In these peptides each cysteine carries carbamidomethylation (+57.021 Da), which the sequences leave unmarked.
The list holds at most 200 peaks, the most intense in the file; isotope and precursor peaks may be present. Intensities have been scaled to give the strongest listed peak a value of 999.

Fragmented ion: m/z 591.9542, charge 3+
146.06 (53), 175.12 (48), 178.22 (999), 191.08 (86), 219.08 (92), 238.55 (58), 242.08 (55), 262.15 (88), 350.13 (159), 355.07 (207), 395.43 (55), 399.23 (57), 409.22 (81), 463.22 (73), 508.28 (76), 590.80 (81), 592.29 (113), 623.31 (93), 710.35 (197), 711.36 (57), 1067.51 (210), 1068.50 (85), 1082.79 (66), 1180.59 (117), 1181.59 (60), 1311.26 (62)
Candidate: MSFDIIDK(+114.04)SDVFSR
Match confidence: 0.99
Mass error: +0.2 ppm; Explained intensity: 41%; Bonds covered: 8 of 13; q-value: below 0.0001; Protein match: SURP and G-patch domain-containing protein 2 (SUGP2, Q8IX01); Residues: 314-327; Measured neutral mass: 1772.841 Da
Matched peaks: 175.12: y(1), 191.08: a(2), 219.08: b(2), 262.15: y(2), 350.13: int SFD, 409.22: y(3), 463.22: int SFDI, 623.31: y(5), 710.35: y(6), 711.36: y(6) M+1, 1067.51: y(8), 1180.59: y(9), 1181.59: y(9) M+1

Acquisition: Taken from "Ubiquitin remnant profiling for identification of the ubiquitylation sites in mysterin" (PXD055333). The analysed material came from Homo sapiens. Sample conditions: strain: HEK293T; material: cells; genotype: mysterin ATPase mutant (K2426A/K2775A) overexpression; extract: K-ε-GG ubiquitin remnant peptide enrichment. Protease used: trypsin. Note that the data were acquired on Orbitrap Fusion Lumos with HCD fragmentation.